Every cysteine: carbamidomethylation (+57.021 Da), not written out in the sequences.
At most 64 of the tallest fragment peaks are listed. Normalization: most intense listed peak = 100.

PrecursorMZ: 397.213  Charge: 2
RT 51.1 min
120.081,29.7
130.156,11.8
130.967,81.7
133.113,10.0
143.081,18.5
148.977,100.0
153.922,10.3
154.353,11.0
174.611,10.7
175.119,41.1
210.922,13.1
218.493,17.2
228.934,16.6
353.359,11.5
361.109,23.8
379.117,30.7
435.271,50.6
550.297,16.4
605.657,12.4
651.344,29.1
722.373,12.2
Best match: AATDFLR (0.95)
Modified residues: none
Chemical formula: C35H56N10O11
Theoretical neutral mass: 792.4130 Da
Intensity explained: 33%
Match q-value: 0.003
Neutral mass: 792.411 Da
Order not fixed by the main ion series: F5-L6
Ion assignments:
120.081,29.7 (Imm-F)
130.156,11.8 (?)
130.967,81.7 (?)
133.113,10.0 (?)
143.081,18.5 (b2)
148.977,100.0 (?)
153.922,10.3 (?)
154.353,11.0 (?)
174.611,10.7 (?)
175.119,41.1 (y1)
210.922,13.1 (?)
218.493,17.2 (?)
228.934,16.6 (?)
353.359,11.5 (?)
361.109,23.8 (?)
379.117,30.7 (?)
435.271,50.6 (y3)
550.297,16.4 (y4)
605.657,12.4 (?)
651.344,29.1 (y5)
722.373,12.2 (?)

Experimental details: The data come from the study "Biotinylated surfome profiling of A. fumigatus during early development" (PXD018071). Sample source (organism): Aspergillus fumigatus CEA10. Conditions of this sample: strain: CEA10; extract: SDS buffer extract. Digestion: trypsin. Mass spectrometer used: Q Exactive HF.